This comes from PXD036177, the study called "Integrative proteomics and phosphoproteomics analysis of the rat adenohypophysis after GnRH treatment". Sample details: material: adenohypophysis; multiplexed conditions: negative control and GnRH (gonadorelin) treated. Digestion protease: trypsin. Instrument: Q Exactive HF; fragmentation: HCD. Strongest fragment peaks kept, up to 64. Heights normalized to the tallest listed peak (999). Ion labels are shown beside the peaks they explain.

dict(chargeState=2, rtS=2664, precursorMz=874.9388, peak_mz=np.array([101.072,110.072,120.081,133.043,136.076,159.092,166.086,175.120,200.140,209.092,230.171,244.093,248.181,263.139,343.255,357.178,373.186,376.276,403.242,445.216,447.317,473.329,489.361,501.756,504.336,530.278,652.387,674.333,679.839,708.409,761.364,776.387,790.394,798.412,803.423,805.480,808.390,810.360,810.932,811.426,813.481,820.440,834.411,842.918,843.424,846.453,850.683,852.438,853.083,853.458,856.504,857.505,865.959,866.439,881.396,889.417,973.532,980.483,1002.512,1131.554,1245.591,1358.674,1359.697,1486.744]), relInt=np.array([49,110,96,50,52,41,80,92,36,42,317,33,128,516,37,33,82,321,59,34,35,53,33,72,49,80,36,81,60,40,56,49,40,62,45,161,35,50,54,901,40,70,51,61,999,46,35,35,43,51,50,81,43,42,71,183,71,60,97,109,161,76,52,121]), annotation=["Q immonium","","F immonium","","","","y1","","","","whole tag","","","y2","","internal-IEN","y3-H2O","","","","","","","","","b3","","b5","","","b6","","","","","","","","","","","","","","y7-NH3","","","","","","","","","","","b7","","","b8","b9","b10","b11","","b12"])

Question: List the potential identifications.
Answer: [TMT6plex]-GQDGSSQIENIQPF [0.99]

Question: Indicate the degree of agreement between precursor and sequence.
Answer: From the calculated m/z, 874.9363, an error of +2.9 ppm follows.